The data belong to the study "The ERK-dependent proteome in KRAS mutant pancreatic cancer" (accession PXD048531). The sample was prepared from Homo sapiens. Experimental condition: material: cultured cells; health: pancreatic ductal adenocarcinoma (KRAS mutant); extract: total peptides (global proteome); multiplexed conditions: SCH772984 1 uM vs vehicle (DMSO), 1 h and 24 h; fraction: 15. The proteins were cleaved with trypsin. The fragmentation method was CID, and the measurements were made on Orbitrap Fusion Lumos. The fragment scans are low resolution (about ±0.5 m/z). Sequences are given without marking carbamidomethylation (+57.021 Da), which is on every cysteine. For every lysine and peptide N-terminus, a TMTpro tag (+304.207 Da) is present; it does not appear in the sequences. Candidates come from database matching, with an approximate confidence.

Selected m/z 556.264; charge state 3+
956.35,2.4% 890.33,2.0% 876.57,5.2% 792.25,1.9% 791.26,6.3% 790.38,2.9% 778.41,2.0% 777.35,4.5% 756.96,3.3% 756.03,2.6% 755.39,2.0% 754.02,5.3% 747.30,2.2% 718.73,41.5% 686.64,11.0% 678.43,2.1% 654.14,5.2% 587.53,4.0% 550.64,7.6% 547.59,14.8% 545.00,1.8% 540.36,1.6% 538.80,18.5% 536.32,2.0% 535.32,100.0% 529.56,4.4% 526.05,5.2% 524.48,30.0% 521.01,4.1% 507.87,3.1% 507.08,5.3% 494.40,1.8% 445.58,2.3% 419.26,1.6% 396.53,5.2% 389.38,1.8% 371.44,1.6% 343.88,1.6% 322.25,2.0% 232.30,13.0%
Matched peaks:
718.73  b9++
232.30  y2+
791.26  y6+
654.14  y5+
876.57  b5+
777.35  b4+
587.53  b7++
445.58  y7++
678.43  b3+
778.41  b4+ M+1
890.33  y7+
792.25  y6+ M+1
419.26  b1+
Suggested sequence: NVCVVHCM(+15.99)DGR (99%)
Monoisotopic mass: 1665.7710 Da; Backbone bonds with an ion: 7 of 10; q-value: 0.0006; Organism: Homo sapiens; Neutral mass: 1665.770 Da; Residues whose order the peaks leave open: V2-C3, M8-D9, G10-R11